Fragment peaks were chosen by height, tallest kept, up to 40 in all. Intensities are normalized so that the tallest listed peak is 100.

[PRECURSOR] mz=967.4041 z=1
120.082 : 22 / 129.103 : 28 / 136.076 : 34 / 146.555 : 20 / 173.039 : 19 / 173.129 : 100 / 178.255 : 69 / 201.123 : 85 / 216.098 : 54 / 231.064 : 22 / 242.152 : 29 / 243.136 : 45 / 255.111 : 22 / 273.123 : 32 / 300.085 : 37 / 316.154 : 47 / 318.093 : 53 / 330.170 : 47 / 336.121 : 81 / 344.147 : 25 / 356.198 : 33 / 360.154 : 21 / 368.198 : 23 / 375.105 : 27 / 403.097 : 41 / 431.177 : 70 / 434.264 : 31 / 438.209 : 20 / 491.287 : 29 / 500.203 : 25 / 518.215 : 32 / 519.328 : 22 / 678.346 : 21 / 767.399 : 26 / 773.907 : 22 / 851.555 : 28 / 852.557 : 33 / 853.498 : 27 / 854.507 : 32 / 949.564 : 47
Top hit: SLDDSCSQL
How sure: 95%
Molecular formula: C37H62N10O18S; Error: +0.4 ppm; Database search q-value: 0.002; From protein: Glycogen [starch] synthase, muscle (GYS1, P13807); Organism: Homo sapiens; Neutral mass: 966.397 Da
Labelled peaks:
120.082 : 22 [unassigned] / 129.103 : 28 [unassigned] / 136.076 : 34 [unassigned] / 146.555 : 20 [unassigned] / 173.039 : 19 [unassigned] / 173.129 : 100 [a2+] / 178.255 : 69 [unassigned] / 201.123 : 85 [b2+] / 216.098 : 54 [unassigned] / 231.064 : 22 [unassigned] / 242.152 : 29 [y2-H2O+] / 243.136 : 45 [unassigned] / 255.111 : 22 [unassigned] / 273.123 : 32 [unassigned] / 300.085 : 37 [DDS-H2O internal] / 316.154 : 47 [b3+] / 318.093 : 53 [DDS internal] / 330.170 : 47 [unassigned] / 336.121 : 81 [unassigned] / 344.147 : 25 [LDD internal] / 356.198 : 33 [unassigned] / 360.154 : 21 [unassigned] / 368.198 : 23 [unassigned] / 375.105 : 27 [unassigned] / 403.097 : 41 [unassigned] / 431.177 : 70 [b4+] / 434.264 : 31 [unassigned] / 438.209 : 20 [unassigned] / 491.287 : 29 [unassigned] / 500.203 : 25 [b5-H2O+] / 518.215 : 32 [b5+] / 519.328 : 22 [unassigned] / 678.346 : 21 [unassigned] / 767.399 : 26 [unassigned] / 773.907 : 22 [unassigned] / 851.555 : 28 [unassigned] / 852.557 : 33 [unassigned] / 853.498 : 27 [unassigned] / 854.507 : 32 [unassigned] / 949.564 : 47 [unassigned]

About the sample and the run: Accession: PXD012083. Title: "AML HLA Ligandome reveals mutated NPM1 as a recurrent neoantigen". Sample from Homo sapiens. The study profiles HLA class I and class II (HLA-DR) ligandomes of primary acute myeloid leukemia tumor samples and two AML cell lines to look for endogenous neoantigens from recurrent shared mutations such as NPM1. Thirteen patient PBMC samples were each measured three times with complementary acquisition methods on an Orbitrap Elite, and the cell lines were measured on a Fusion Lumos. No protease was used to prepare these peptides. Fragmentation: HCD.